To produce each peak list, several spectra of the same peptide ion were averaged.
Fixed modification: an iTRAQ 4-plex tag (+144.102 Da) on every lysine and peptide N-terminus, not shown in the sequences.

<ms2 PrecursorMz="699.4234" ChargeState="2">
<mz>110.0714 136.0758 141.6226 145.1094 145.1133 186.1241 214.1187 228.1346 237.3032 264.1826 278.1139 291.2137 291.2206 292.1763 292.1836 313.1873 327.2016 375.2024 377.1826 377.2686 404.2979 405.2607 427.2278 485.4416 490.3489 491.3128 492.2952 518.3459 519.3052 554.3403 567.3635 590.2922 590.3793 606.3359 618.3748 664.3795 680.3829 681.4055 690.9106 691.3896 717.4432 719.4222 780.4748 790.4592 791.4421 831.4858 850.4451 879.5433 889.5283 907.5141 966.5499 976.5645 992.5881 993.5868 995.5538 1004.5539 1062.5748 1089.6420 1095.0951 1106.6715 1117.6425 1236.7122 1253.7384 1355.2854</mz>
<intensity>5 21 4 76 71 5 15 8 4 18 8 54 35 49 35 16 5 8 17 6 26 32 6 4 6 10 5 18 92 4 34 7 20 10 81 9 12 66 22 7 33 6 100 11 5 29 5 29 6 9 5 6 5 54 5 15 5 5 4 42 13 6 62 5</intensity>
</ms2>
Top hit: FINVVNYIK [99%]
Modified residues: only the fixed ones; Calculated monoisotopic mass: 1396.8322 Da; Intensity explained: 70%; Bonds covered: 8 of 8; Residues whose order the peaks leave open: none
Interpreted peaks: 136.0758 [immonium Y] | 145.1094 [whole tag] | 186.1241 [int. NV-CO] | 214.1187 [int. NV] | 228.1346 [int. IN] | 264.1826 [a1+] | 278.1139 [int. NY] | 291.2137 [y1+] | 292.1763 [b1+] | 313.1873 [int. NVV] | 327.2016 [int. INV] | 377.1826 [int. VNY] | 377.2686 [a2+] | 404.2979 [y2+] | 405.2607 [b2+] | 427.2278 [int. NVVN] | 491.3128 [a3+] | 519.3052 [b3+] | 567.3635 [y3+] | 590.3793 [a4+] | 618.3748 [b4+] | 664.3795 [y4-NH3+] | 681.4055 [y4+] | 690.9106 [precursor-NH3++] | 717.4432 [b5+] | 780.4748 [y5+] | 831.4858 [b6+] | 879.5433 [y6+] | 993.5868 [y7+] | 1106.6715 [y8+]

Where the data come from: Organism(s): Plasmodium falciparum. The experiment used HCD for fragmentation.